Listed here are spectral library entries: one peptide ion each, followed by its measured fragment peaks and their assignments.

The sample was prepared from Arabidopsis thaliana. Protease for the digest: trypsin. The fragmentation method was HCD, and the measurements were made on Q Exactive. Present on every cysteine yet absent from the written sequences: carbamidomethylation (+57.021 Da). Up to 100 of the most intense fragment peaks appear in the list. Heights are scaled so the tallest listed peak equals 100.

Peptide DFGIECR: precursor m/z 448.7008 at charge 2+
peak_mz 102.091; height 1
peak_mz 120.081; height 12; ann F immonium
peak_mz 129.102; height 2
peak_mz 136.076; height 1
peak_mz 143.118; height 4; ann internal GI-CO
peak_mz 147.113; height 1
peak_mz 155.082; height 1
peak_mz 171.113; height 1; ann internal GI
peak_mz 175.087; height 4
peak_mz 175.119; height 5; ann y1
peak_mz 190.086; height 1
peak_mz 199.181; height 1
peak_mz 217.097; height 3
peak_mz 226.245; height 6
peak_mz 234.178; height 2
peak_mz 235.108; height 91; ann a2
peak_mz 263.103; height 16; ann b2
peak_mz 289.142; height 2; ann y4++
peak_mz 318.122; height 2; ann y2-NH3
peak_mz 320.124; height 14; ann b3
peak_mz 331.198; height 1
peak_mz 335.149; height 11; ann y2
peak_mz 372.201; height 2
peak_mz 387.203; height 1
peak_mz 391.187; height 4; ann y6++
peak_mz 396.178; height 3
peak_mz 398.215; height 1
peak_mz 405.213; height 2; ann a4
peak_mz 429.154; height 1
peak_mz 433.209; height 1; ann b4
peak_mz 439.695; height 2; ann precursor-H2O++
peak_mz 446.180; height 2; ann y3-H2O
peak_mz 464.192; height 29; ann y3
peak_mz 567.276; height 1
peak_mz 577.277; height 11; ann y4
peak_mz 585.374; height 1
peak_mz 617.274; height 1; ann y5-NH3
peak_mz 634.298; height 100; ann y5
peak_mz 670.363; height 2
peak_mz 791.353; height 2
peak_mz 800.414; height 1
Reliability: 0.99

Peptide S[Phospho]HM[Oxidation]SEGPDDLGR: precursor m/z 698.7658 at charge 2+
peak_mz 145.061; height 2
peak_mz 147.113; height 2
peak_mz 152.057; height 1
peak_mz 157.062; height 1
peak_mz 157.098; height 1
peak_mz 175.119; height 3; ann y1
peak_mz 179.093; height 2
peak_mz 187.090; height 5
peak_mz 201.088; height 2
peak_mz 207.088; height 4; ann b2-H3PO4
peak_mz 209.104; height 2
peak_mz 221.085; height 1
peak_mz 226.248; height 24
peak_mz 232.141; height 3; ann y2
peak_mz 235.094; height 6
peak_mz 239.095; height 2
peak_mz 244.167; height 2
peak_mz 251.103; height 2
peak_mz 261.156; height 2
peak_mz 263.089; height 2
peak_mz 270.109; height 4; ann internal GPD
peak_mz 290.125; height 4
peak_mz 295.105; height 2
peak_mz 305.065; height 4; ann b2
peak_mz 308.172; height 2
peak_mz 327.132; height 3
peak_mz 345.225; height 8; ann y3
peak_mz 354.124; height 4; ann b3-H3PO4
peak_mz 369.123; height 2
peak_mz 452.102; height 2; ann b3
peak_mz 460.255; height 2; ann y4
peak_mz 490.229; height 2
peak_mz 528.688; height 1
peak_mz 547.248; height 2
peak_mz 570.198; height 2; ann b5-H3PO4
peak_mz 603.260; height 4
peak_mz 604.271; height 4
peak_mz 608.773; height 2
peak_mz 609.267; height 4
peak_mz 615.267; height 2; ann y11++
peak_mz 617.362; height 8
peak_mz 617.776; height 30
peak_mz 629.296; height 2
peak_mz 632.258; height 2
peak_mz 634.797; height 1
peak_mz 635.262; height 8
peak_mz 640.360; height 1
peak_mz 640.773; height 5
peak_mz 641.264; height 7
peak_mz 648.862; height 4
peak_mz 649.033; height 1
peak_mz 649.290; height 4
peak_mz 649.359; height 19
peak_mz 649.776; height 100; ann precursor-H3PO4++
peak_mz 653.313; height 1
peak_mz 661.292; height 4
peak_mz 665.852; height 1
peak_mz 666.349; height 4
peak_mz 666.767; height 5; ann precursor-CH4SO++
peak_mz 668.180; height 1; ann b5
peak_mz 669.775; height 1
peak_mz 672.330; height 1; ann y6
peak_mz 673.781; height 2
peak_mz 674.578; height 2
peak_mz 682.763; height 1
peak_mz 689.758; height 3; ann precursor-H2O++
peak_mz 690.341; height 1
peak_mz 692.240; height 2
peak_mz 718.311; height 12
peak_mz 727.295; height 1
peak_mz 729.353; height 9; ann y7
peak_mz 774.382; height 1
peak_mz 776.275; height 1
peak_mz 798.355; height 1
peak_mz 799.815; height 2
peak_mz 805.345; height 13
peak_mz 808.823; height 2
peak_mz 824.396; height 1
peak_mz 827.373; height 1
peak_mz 857.823; height 2
peak_mz 858.314; height 2
peak_mz 858.408; height 2; ann y8
peak_mz 859.686; height 1
peak_mz 865.838; height 1
peak_mz 866.333; height 5
peak_mz 881.907; height 1
peak_mz 903.868; height 2
peak_mz 914.819; height 2
peak_mz 915.318; height 4
peak_mz 915.820; height 6
peak_mz 927.419; height 2; ann y9-H2O
peak_mz 932.355; height 2
peak_mz 945.428; height 16; ann y9
peak_mz 954.333; height 1; ann b9-H3PO4
peak_mz 980.851; height 2
peak_mz 1028.475; height 3
peak_mz 1032.476; height 2
peak_mz 1063.373; height 1
peak_mz 1092.474; height 4; ann y10
peak_mz 1145.094; height 2
Reliability: 0.99

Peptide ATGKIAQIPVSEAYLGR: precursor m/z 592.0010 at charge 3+
peak_mz 169.134; height 35; ann internal PV-CO
peak_mz 171.149; height 3
peak_mz 173.092; height 9; ann b2
peak_mz 173.129; height 3
peak_mz 175.119; height 5; ann y1
peak_mz 186.124; height 3; ann internal GK
peak_mz 189.087; height 3; ann internal SE-CO
peak_mz 197.129; height 18; ann internal PV
peak_mz 199.145; height 4
peak_mz 200.103; height 3; ann internal AQ
peak_mz 200.139; height 2
peak_mz 201.124; height 5
peak_mz 217.083; height 6; ann internal SE
peak_mz 226.239; height 14
peak_mz 226.254; height 30
peak_mz 232.141; height 8; ann y2
peak_mz 235.108; height 2; ann internal AY
peak_mz 245.076; height 2
peak_mz 266.150; height 3; ann internal PVS-H2O
peak_mz 272.143; height 2
peak_mz 280.184; height 2
peak_mz 284.161; height 8; ann internal PVS
peak_mz 288.121; height 2; ann internal SEA
peak_mz 300.139; height 4
peak_mz 313.188; height 5; ann internal IAQ
peak_mz 321.701; height 6
peak_mz 326.694; height 3; ann b7-H2O++
peak_mz 327.185; height 4; ann b7-NH3++
peak_mz 335.698; height 15; ann b7++
peak_mz 345.225; height 6; ann y3
peak_mz 358.209; height 4; ann b4
peak_mz 361.225; height 2
peak_mz 378.242; height 4
peak_mz 383.173; height 2
peak_mz 383.728; height 2; ann b8-NH3++
peak_mz 392.240; height 8; ann b8++
peak_mz 395.191; height 2
peak_mz 413.204; height 3; ann internal PVSE
peak_mz 415.165; height 2
peak_mz 427.270; height 2
peak_mz 432.257; height 2; ann b9-NH3++
peak_mz 440.767; height 13; ann b9++
peak_mz 453.282; height 3; ann b5-H2O
peak_mz 471.293; height 7; ann b5
peak_mz 476.304; height 2
peak_mz 484.243; height 2; ann internal PVSEA
peak_mz 487.261; height 5; ann y9-H2O++
peak_mz 490.300; height 6; ann b10++
peak_mz 496.264; height 74; ann y9++
peak_mz 498.305; height 5
peak_mz 508.288; height 20; ann y4
peak_mz 510.251; height 2
peak_mz 513.315; height 3
peak_mz 522.264; height 2
peak_mz 533.979; height 2
peak_mz 534.780; height 3
peak_mz 539.261; height 2
peak_mz 540.279; height 3
peak_mz 542.329; height 5; ann b6
peak_mz 543.783; height 13
peak_mz 552.808; height 3; ann y10++
peak_mz 554.036; height 2
peak_mz 559.224; height 2
peak_mz 559.359; height 2
peak_mz 571.359; height 5
peak_mz 576.784; height 2
peak_mz 579.325; height 27; ann y5
peak_mz 582.325; height 3
peak_mz 584.381; height 2
peak_mz 599.353; height 3
peak_mz 611.389; height 8
peak_mz 635.351; height 2
peak_mz 652.380; height 4; ann b7-H2O
peak_mz 653.364; height 6; ann b7-NH3
peak_mz 670.388; height 66; ann b7
peak_mz 690.360; height 3; ann y6-H2O
peak_mz 700.865; height 2
peak_mz 708.368; height 19; ann y6
peak_mz 708.438; height 2
peak_mz 717.354; height 2
peak_mz 744.305; height 2
peak_mz 755.479; height 4; ann a8
peak_mz 760.388; height 2
peak_mz 765.461; height 6; ann b8-H2O
peak_mz 766.450; height 7; ann b8-NH3
peak_mz 777.392; height 3; ann y7-H2O
peak_mz 782.361; height 2
peak_mz 783.473; height 75; ann b8
peak_mz 787.433; height 8
peak_mz 795.305; height 3
peak_mz 795.400; height 100; ann y7
peak_mz 801.447; height 3; ann y15++
peak_mz 886.500; height 4
peak_mz 894.467; height 26; ann y8
peak_mz 909.423; height 3
peak_mz 973.510; height 4; ann y9-H2O
peak_mz 979.596; height 4; ann b10
peak_mz 991.389; height 3
peak_mz 991.521; height 90; ann y9
peak_mz 1145.197; height 2
Reliability: 0.99